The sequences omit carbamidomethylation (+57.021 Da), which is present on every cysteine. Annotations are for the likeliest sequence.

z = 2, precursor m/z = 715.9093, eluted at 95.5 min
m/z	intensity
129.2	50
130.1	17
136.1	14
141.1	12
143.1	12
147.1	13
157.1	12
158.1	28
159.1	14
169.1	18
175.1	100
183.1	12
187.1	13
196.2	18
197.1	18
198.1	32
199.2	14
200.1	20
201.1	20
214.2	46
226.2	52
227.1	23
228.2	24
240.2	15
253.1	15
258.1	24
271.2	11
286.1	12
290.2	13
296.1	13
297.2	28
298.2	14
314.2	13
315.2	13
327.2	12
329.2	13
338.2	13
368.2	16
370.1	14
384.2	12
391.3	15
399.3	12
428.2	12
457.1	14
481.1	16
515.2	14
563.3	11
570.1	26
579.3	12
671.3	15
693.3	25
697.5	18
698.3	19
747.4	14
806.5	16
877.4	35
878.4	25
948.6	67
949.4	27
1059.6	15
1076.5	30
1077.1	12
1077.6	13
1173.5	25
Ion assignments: 175.1 y(1); 579.3 y(4); 693.3 y(5); 806.5 y(6); 877.4 y(7); 948.6 y(8); 1076.5 y(9); 1173.5 y(10); 258.1 b(3); 158.1 y(1)-NH3; 286.1 y(2)-NH3; 327.2 a(4); 136.1 immonium Y; 949.4 y(8) isotope
Match: SGLPQAALNYIKR (confidence 0.98)
Chemical formula: C64H107N19O18; Monoisotopic mass: 1429.8041 Da; Error: -0.1 ppm; Explained intensity: 32%; Protein match: Adenylosuccinate synthetase (purA, P0A7D6); Residues: 390-402; Species: Escherichia coli; Neutral mass: 1429.804 Da; Residues the ladder does not order: S1-L3, Y10-K12

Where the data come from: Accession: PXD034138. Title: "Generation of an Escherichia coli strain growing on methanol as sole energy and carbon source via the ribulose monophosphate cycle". Organism(s): Escherichia coli. The sample: material: cells. Digestion was done with trypsin. Spectra from Orbitrap Fusion Lumos. The fragment scans are low resolution (about ±0.5 m/z).